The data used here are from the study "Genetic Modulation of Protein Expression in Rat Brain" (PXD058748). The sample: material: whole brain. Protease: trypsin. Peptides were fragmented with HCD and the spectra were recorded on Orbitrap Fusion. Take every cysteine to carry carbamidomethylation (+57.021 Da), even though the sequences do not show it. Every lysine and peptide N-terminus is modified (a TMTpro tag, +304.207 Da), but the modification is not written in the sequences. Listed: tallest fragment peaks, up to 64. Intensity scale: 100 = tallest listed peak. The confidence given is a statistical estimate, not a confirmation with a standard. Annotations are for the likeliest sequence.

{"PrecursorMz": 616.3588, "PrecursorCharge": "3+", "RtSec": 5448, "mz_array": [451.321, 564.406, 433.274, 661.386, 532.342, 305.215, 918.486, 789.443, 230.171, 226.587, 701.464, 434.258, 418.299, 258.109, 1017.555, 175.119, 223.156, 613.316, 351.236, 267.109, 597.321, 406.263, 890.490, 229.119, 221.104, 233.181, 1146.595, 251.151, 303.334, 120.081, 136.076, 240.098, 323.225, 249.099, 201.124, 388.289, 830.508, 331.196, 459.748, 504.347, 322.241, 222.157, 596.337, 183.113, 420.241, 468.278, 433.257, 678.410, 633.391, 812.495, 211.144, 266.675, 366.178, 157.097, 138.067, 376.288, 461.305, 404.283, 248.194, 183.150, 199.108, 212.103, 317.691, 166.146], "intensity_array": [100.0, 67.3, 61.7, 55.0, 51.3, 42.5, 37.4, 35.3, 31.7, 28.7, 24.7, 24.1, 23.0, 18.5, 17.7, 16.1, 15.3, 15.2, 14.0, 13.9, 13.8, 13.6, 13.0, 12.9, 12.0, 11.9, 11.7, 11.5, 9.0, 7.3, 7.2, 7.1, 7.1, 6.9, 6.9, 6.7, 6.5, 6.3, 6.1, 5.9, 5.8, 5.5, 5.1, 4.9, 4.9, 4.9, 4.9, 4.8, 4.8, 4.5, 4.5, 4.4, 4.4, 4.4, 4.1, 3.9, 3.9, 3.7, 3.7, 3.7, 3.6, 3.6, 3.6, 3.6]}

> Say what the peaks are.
[(451.321, "y1 +K"), (564.406, "y2 +L"), (701.464, "y3 +H"), (351.236, "y3^2"), (830.508, "y4 +E"), (433.274, "b1 +Q"), (532.342, "b2 +V"), (661.386, "b3 +E"), (789.443, "b4 +Q"), (918.486, "b5 +E"), (1017.555, "b6 +V"), (1146.595, "b7 +E"), (812.495, "y4-H2O"), (504.347, "a2"), (633.391, "a3"), (890.490, "a5"), (201.124, "VE-CO internal"), (223.156, "HL-CO internal"), (229.119, "VE internal"), (240.098, "EQ-H2O internal"), (249.099, "EH-H2O internal"), (251.151, "HL internal"), (258.109, "EQ internal"), (267.109, "EH internal"), (366.178, "VEH internal"), (305.215, "tag ion")]

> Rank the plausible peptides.
QVEQEVEHLK [secure]

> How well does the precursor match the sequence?
Calculated m/z: 616.3555; error: +5.4 ppm.

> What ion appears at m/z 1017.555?
The annotation at m/z 1017.555 is b6, which stands for the first 6 residues (QVEQEV), charge 1+.

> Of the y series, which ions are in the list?
y1, y2, y3 and y4.